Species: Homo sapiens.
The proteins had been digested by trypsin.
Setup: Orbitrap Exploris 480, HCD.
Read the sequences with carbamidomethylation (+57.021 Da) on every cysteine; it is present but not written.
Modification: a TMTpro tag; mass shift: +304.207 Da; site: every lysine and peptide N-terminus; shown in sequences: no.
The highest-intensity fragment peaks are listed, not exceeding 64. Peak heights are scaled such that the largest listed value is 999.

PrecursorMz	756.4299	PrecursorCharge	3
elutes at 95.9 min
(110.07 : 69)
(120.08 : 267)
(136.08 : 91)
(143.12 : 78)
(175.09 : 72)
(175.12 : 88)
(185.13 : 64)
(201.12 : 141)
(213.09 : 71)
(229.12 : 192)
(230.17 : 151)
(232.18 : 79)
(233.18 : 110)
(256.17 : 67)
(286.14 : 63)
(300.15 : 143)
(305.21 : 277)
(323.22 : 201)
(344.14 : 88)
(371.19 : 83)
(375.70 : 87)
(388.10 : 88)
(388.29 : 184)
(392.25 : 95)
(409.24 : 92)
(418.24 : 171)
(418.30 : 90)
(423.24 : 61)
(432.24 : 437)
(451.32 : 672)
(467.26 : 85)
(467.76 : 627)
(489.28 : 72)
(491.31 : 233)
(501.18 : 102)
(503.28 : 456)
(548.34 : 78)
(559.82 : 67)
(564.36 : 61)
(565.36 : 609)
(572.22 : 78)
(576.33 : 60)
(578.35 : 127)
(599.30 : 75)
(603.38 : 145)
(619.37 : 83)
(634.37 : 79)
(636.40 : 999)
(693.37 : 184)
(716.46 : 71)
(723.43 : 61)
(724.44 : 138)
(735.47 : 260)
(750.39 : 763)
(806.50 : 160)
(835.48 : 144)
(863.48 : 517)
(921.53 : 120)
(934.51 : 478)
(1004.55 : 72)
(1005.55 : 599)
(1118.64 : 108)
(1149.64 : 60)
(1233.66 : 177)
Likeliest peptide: SVSDGIAALDLN[+0.9840]AVANK
Estimated confidence: almost certain, 99%
Modified residues: deamidation on N12
Calculated monoisotopic mass: 2266.2666 Da
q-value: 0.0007
Protein: Apolipoprotein B-100 (APOB, P04114)
Position in protein: 3830-3846
Order not fixed by the main ion series: none
Peak labels:
(110.07 : 69) [?]
(120.08 : 267) [?]
(136.08 : 91) [?]
(143.12 : 78) [?]
(175.09 : 72) [?]
(175.12 : 88) [?]
(185.13 : 64) [IA internal]
(201.12 : 141) [LD-28 internal]
(213.09 : 71) [?]
(229.12 : 192) [LD internal]
(230.17 : 151) [?]
(232.18 : 79) [?]
(233.18 : 110) [?]
(256.17 : 67) [IAA internal]
(286.14 : 63) [DGI internal]
(300.15 : 143) [ALD internal]
(305.21 : 277) [intact tag]
(323.22 : 201) [?]
(344.14 : 88) [DLN[+0.9840] internal]
(371.19 : 83) [AALD internal]
(375.70 : 87) [?]
(388.10 : 88) [?]
(388.29 : 184) [?]
(392.25 : 95) [b1]
(409.24 : 92) [?]
(418.24 : 171) [?]
(418.30 : 90) [?]
(423.24 : 61) [?]
(432.24 : 437) [?]
(451.32 : 672) [y1]
(467.26 : 85) [?]
(467.76 : 627) [?]
(489.28 : 72) [?]
(491.31 : 233) [b2]
(501.18 : 102) [?]
(503.28 : 456) [?]
(548.34 : 78) [y2-17]
(559.82 : 67) [?]
(564.36 : 61) [?]
(565.36 : 609) [y2]
(572.22 : 78) [?]
(576.33 : 60) [?]
(578.35 : 127) [b3]
(599.30 : 75) [?]
(603.38 : 145) [?]
(619.37 : 83) [y3-17]
(634.37 : 79) [?]
(636.40 : 999) [y3]
(693.37 : 184) [b4]
(716.46 : 71) [?]
(723.43 : 61) [?]
(724.44 : 138) [?]
(735.47 : 260) [y4]
(750.39 : 763) [b5]
(806.50 : 160) [y5]
(835.48 : 144) [a6]
(863.48 : 517) [b6]
(921.53 : 120) [y6]
(934.51 : 478) [b7]
(1004.55 : 72) [?]
(1005.55 : 599) [b8]
(1118.64 : 108) [b9]
(1149.64 : 60) [y8]
(1233.66 : 177) [b10]